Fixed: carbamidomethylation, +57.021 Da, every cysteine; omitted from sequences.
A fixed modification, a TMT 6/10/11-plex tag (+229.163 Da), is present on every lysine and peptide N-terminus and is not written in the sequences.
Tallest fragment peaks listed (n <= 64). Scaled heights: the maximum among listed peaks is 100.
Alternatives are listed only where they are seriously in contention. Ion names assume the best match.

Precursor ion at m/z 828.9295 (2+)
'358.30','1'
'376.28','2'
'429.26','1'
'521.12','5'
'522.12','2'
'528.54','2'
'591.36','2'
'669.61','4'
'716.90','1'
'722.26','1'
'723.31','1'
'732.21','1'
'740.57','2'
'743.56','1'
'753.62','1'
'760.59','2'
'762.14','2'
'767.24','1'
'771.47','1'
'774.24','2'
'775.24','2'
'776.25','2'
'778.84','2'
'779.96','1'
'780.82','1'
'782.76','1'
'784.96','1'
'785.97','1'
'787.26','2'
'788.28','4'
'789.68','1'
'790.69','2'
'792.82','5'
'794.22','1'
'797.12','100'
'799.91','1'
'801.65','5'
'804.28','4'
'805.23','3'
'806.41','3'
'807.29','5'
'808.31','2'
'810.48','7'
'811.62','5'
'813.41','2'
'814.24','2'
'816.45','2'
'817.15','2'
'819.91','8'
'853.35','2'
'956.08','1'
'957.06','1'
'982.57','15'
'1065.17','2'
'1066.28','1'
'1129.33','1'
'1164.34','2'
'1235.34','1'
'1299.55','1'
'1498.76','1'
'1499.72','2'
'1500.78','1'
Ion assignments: {"y1 +K": 376.28, "y6": 982.57, "b3 +QAV": 528.54, "b5 +M[Oxidation]E": 804.28, "precursor-H2O++": 819.91, "b5 iso1": 805.23}
Leading candidate: QAVM[Oxidation]EMMSQK
ID confidence: fairly high, 85%
Modified residues: oxidation on M4
Formula: C63[13C]8H123N15[15N]2O21S3
Explained intensity: 14%
Protein match: Prefoldin subunit 5 (PFDN5, Q99471)
Residues: 129-138
Species: Homo sapiens

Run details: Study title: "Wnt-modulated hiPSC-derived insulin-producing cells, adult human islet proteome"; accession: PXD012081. Species of origin: Homo sapiens. Sample details: run type: fraction series; material: hiPSC-derived pancreatic endocrine cells and adult pancreatic islets (mixed in TMT pool); extract: basic pH reversed-phase peptide fraction. Protein digestion was performed with trypsin. Precursors were fragmented using CID; instrument: Orbitrap Fusion. Low-resolution MS/MS; allow 0.5 m/z on fragment masses.